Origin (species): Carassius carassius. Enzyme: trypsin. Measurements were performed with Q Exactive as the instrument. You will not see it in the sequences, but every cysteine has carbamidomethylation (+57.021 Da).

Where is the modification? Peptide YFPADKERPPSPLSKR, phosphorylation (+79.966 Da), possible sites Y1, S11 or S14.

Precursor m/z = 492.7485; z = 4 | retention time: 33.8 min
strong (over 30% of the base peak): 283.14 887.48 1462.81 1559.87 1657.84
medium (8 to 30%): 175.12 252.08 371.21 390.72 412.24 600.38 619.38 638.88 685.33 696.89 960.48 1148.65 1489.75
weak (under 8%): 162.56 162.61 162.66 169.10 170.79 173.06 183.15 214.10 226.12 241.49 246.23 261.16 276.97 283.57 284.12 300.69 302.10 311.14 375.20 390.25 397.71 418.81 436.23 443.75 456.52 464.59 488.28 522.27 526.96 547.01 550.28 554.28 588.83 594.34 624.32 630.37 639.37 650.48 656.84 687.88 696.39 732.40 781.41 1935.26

With the modification on S11 there is a fit to y5(2+) at 300.69, y3 at 390.25 and y5 at 600.38; with it on S14 there is not. There is a fit between b2 at 311.14, y12 at 1489.75 and y14 at 1657.84 and S11, and none between b2 at 311.14, y12 at 1489.75 and y14 at 1657.84 and Y1. The modification is located at S11, i.e. YFPADKERPPS[Phospho]PLSKR.

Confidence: secure
Peaks accounted for: y14 at 1657.84; y14-98 at 1559.87; a2 at 283.14; y13-98 at 1462.81; y5 at 600.38; y10-98 at 1148.65; y12 at 1489.75; y11-98(2+) at 638.88; y1 at 175.12; y12-98(2+) at 696.39; y5(2+) at 300.69; PA internal at 169.10; y3 at 390.25; b2 at 311.14